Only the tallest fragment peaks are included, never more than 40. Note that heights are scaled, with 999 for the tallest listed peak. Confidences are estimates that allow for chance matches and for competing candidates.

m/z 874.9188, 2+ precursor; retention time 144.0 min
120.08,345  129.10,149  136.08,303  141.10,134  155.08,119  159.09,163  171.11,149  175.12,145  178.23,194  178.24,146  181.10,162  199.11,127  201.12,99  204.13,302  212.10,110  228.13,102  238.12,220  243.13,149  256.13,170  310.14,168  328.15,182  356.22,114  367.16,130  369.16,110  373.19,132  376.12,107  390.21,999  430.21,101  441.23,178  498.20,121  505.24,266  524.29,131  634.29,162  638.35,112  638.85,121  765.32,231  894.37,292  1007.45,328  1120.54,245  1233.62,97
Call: no confident match
Neutral mass: 1747.823 Da

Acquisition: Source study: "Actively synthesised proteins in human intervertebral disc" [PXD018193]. Biological source: Homo sapiens. For digestion, trypsin was used. Fragmentation: HCD; instrument: Orbitrap Fusion Lumos.